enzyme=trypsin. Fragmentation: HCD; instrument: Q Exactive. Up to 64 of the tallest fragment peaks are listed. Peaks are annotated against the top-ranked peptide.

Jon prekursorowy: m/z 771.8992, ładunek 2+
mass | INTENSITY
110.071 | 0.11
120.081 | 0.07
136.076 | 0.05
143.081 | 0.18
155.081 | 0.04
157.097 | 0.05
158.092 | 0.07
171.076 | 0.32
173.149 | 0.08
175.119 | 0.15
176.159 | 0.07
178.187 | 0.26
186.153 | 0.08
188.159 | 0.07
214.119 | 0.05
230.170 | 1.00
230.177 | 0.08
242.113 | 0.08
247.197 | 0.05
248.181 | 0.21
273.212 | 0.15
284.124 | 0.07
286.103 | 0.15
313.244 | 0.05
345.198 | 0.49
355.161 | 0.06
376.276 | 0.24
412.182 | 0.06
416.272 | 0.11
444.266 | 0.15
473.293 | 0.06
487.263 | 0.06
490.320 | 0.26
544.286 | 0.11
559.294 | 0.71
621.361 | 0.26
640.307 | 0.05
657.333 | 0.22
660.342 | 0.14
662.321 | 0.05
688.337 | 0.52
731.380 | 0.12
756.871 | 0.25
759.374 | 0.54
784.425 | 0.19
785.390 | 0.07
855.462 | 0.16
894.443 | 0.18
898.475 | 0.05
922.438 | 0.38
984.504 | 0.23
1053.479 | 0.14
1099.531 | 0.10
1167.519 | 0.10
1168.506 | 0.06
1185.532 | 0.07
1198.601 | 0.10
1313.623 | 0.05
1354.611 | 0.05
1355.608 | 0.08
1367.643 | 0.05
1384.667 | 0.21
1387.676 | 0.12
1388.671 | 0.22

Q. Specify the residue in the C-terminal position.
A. Lysine (K).

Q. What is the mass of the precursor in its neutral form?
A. Take the m/z, subtract 1.00728, multiply what remains by 2, and you get 1541.784 Da.

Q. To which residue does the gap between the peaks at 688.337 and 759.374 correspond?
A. Observed 71.037, residue mass 71.037, matched to alanine (A).

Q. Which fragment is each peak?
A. y1 376.28, y2 490.32, y3 621.36, y4 784.43, y5 855.46, y6 984.50, y7 1099.53, y8 1198.60, b1 345.20, b2 444.27, b3 559.29, b4 688.34, b5 759.37, b6 922.44, b7 1053.48, b8 1167.52, y2-NH3 473.29, a2 416.27, a4 660.34, a5 731.38, a6 894.44, immonium Y 136.08, intact tag 230.17

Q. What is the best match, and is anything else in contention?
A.
1) [TMT6plex]-DVDEAYMNK[TMT6plex] [0.99]

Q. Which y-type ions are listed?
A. y1, y2, y3, y4, y5, y6, y7 and y8.

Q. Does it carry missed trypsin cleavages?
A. It has none.

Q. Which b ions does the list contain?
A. b1, b2, b3, b4, b5, b6, b7 and b8.